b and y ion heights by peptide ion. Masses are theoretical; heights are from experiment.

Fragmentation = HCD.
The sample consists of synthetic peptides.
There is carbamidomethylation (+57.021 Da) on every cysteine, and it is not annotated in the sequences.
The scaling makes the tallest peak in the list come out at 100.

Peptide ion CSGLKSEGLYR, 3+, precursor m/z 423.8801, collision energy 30
175.119 46 y1
248.070 9 b2
305.091 15 b3
338.182 48 y2
426.732 38 y7^2
451.266 15 y3
483.274 8 y8^2
508.288 79 y4
511.785 31 y9^2
555.301 53 y10^2
633.302 1 b6
637.330 31 y5
724.362 100 y6
852.457 22 y7

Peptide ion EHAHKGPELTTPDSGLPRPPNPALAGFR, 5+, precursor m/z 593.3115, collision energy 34
175.119 5 y1
267.109 8 b2
322.187 1 y2
338.146 3 b3
366.214 7 y7^2
379.209 8 y3
443.712 1 b8^2
450.246 18 y4
475.205 2 b4
500.254 2 b9^2
500.907 1 b14^3
520.288 6 y10^2
550.778 4 b10^2
563.330 33 y5
598.338 1 y11^2
601.302 14 b11^2
603.300 2 b5
634.367 5 y6
646.865 100 y12^2
660.321 2 b6
703.407 2 y13^2
707.341 4 b13^2
731.420 6 y7
731.917 4 y14^2
744.710 4 b21^3
757.374 2 b7
775.434 7 y15^2
779.368 8 b15^2
832.947 2 y16^2
999.501 1 b9
1039.568 8 y10
1100.548 1 b10
1116.561 1 b21^2
1201.596 2 b11

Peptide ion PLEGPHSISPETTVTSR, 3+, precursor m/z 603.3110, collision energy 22
211.144 21 b2
262.151 4 y2
316.164 14 b6^2
332.685 9 y6^2
340.187 12 b3
359.680 17 b7^2
363.199 29 y3
416.222 21 b8^2
445.733 100 y8^2
459.738 58 b9^2
462.267 29 y4
489.249 20 y9^2
508.264 4 b10^2
563.315 29 y5
572.785 37 b11^2
623.309 20 b12^2
664.362 37 y6
673.833 7 b13^2
734.873 14 y14^2
793.405 11 y7
799.394 33 y15^2
831.436 17 b8
855.936 20 y16^2
890.458 42 y8
918.468 30 b9
977.490 22 y9
1144.563 8 b11

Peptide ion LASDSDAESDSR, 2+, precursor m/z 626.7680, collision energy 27
175.119 2 y1
185.128 59 b2
262.151 26 y2
272.160 11 b3
377.178 4 y3
387.187 9 b4
433.678 3 y8^2
464.210 22 y4
474.219 3 b5
491.191 1 y9^2
534.707 14 y10^2
570.226 9 y11^2
589.246 5 b6
593.253 23 y5
660.284 2 b7
664.290 28 y6
779.317 24 y7
789.326 2 b8
866.349 36 y8
876.358 1 b9
981.376 24 y9
991.385 3 b10
1068.408 100 y10
1139.445 21 y11

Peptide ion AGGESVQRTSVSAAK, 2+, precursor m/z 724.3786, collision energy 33
147.113 100 y1
186.087 13 b3
218.150 94 y2
289.187 39 y3
315.130 19 b4
376.219 72 y4
402.162 12 b5
475.287 10 y5
487.239 11 b10^2
501.230 5 b6
523.801 5 y10^2
536.773 7 b11^2
567.317 33 y11^2
580.289 17 b12^2
615.807 9 b13^2
629.289 5 b7
651.326 5 b14^2
660.349 20 y13^2
663.367 11 y7
688.860 16 y14^2
785.390 14 b8
819.468 18 y8
886.438 9 b9
947.527 27 y9
973.470 27 b10
1046.595 12 y10
1072.538 58 b11
1133.627 23 y11
1159.570 42 b12
1230.607 78 b13
1301.644 97 b14
1319.691 23 y13